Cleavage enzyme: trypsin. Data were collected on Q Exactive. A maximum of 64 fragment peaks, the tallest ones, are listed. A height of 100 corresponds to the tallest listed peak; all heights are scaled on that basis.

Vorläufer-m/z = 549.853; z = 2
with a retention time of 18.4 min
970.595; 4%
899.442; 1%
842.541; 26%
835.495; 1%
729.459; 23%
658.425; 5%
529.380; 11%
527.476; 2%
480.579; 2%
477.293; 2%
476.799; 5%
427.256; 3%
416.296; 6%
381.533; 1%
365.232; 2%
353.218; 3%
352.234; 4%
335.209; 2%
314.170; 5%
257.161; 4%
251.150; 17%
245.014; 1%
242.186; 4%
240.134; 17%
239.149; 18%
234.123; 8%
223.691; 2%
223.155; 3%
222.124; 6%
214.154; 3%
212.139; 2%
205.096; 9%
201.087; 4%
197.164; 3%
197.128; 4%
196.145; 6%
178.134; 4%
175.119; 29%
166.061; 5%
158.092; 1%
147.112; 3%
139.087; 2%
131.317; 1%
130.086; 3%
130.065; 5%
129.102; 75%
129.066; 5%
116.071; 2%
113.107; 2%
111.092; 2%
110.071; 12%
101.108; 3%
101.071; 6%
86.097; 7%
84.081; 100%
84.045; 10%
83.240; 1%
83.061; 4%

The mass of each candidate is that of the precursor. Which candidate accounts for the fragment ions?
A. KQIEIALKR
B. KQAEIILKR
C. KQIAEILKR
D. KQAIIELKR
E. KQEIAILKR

Answer: C
Matching the b and y ions to the spectrum gives 7 for A, 6 for B, 9 for C, 6 for D and 6 for E.

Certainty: 99%
Marked peaks: 84.045 is immonium E-H2O, 84.081 is immonium K-NH3, 86.097 is immonium L/I, 101.071 is immonium Q, 101.108 is a1, 158.092 is y1-NH3, 175.119 is y1, 212.139 is b4-H2O²⁺, 239.149 is b2-H2O, 240.134 is b2-NH3, 257.161 is b2, 314.170 is int(IAE), 352.234 is b3-H2O, 353.218 is b3-NH3, 365.232 is y6²⁺, 416.296 is y3, 427.256 is int(IAEI), 476.799 is y8-H2O²⁺, 477.293 is y8-NH3²⁺, 529.380 is y4, 658.425 is y5, 729.459 is y6, 842.541 is y7, 970.595 is y8